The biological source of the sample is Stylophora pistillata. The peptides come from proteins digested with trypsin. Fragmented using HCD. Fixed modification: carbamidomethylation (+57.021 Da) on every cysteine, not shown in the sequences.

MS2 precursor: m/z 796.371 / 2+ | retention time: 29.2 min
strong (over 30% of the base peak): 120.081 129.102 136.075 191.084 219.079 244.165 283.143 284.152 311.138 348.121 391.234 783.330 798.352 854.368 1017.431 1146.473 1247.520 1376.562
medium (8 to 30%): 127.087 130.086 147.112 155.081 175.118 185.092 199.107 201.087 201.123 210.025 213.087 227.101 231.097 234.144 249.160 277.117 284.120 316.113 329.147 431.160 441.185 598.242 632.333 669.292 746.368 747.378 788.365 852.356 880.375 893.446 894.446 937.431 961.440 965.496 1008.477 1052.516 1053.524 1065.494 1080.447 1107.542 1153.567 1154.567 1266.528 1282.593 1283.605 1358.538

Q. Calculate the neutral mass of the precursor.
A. First m/z − 1.00728, then × 2: 1590.727 Da.

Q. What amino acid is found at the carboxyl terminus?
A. It is lysine (K).

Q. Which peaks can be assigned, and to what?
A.
imm. F: 120.081
y1-H2O: 129.102
y1-NH3: 130.086
imm. Y: 136.075
y1: 147.112
y2: 234.144
a2: 283.143
b2: 311.138
y6: 632.333
y8: 893.446
b9: 1017.431

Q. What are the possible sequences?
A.
  YFETSAFNGQNVSK (prob. 0.99)